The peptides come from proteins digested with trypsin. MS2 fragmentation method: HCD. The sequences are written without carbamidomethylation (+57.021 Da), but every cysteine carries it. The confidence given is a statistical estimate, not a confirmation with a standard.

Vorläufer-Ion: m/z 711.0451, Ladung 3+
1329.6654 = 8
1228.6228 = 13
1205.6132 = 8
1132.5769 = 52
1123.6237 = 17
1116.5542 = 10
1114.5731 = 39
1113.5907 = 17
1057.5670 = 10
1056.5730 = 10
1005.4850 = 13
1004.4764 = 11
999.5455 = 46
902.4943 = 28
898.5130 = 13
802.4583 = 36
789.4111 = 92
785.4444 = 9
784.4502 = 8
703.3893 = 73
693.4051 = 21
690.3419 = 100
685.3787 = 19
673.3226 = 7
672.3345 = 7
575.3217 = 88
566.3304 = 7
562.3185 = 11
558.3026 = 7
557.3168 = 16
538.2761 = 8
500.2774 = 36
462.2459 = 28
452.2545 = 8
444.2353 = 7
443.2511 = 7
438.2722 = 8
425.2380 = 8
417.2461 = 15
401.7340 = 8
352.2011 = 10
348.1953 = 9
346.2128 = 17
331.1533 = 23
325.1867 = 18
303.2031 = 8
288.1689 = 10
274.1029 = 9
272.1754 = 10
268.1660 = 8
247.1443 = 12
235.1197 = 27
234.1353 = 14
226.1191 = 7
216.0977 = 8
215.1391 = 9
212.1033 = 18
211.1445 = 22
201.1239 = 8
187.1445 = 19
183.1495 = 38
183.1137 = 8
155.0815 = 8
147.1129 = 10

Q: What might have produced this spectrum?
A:
  HPNLLQVTDGGPLVDGTNGVK | near certain, 99%

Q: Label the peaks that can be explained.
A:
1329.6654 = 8 y14
1228.6228 = 13 y13
1205.6132 = 8 n/a
1132.5769 = 52 b11
1123.6237 = 17 n/a
1116.5542 = 10 n/a
1114.5731 = 39 b11-H2O
1113.5907 = 17 y12
1057.5670 = 10 y11+i
1056.5730 = 10 y11
1005.4850 = 13 n/a
1004.4764 = 11 n/a
999.5455 = 46 y10
902.4943 = 28 y9
898.5130 = 13 n/a
802.4583 = 36 b7
789.4111 = 92 y8
785.4444 = 9 n/a
784.4502 = 8 b7-H2O
703.3893 = 73 b6
693.4051 = 21 n/a
690.3419 = 100 y7
685.3787 = 19 b6-H2O
673.3226 = 7 y7-NH3
672.3345 = 7 y7-H2O
575.3217 = 88 n/a
566.3304 = 7 internal PNLLQ
562.3185 = 11 n/a
558.3026 = 7 b5-NH3
557.3168 = 16 b5-H2O
538.2761 = 8 b10^2
500.2774 = 36 y10^2
462.2459 = 28 b4
452.2545 = 8 b8^2
444.2353 = 7 b4-H2O
443.2511 = 7 b8-H2O^2
438.2722 = 8 internal PNLL
425.2380 = 8 internal PLVD
417.2461 = 15 y4
401.7340 = 8 b7^2
352.2011 = 10 b6^2
348.1953 = 9 n/a
346.2128 = 17 n/a
331.1533 = 23 b3-H2O
325.1867 = 18 internal PNL
303.2031 = 8 y3
288.1689 = 10 b5^2
274.1029 = 9 internal TDG
272.1754 = 10 n/a
268.1660 = 8 internal GPL
247.1443 = 12 n/a
235.1197 = 27 b2
234.1353 = 14 n/a
226.1191 = 7 n/a
216.0977 = 8 internal TN
215.1391 = 9 n/a
212.1033 = 18 internal PN
211.1445 = 22 internal PL
201.1239 = 8 internal VT
187.1445 = 19 n/a
183.1495 = 38 internal PL-CO
183.1137 = 8 internal VT-H2O
155.0815 = 8 internal GP
147.1129 = 10 y1

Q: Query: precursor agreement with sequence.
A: That is an error of +3.1 ppm, since the calculated m/z is 711.0429.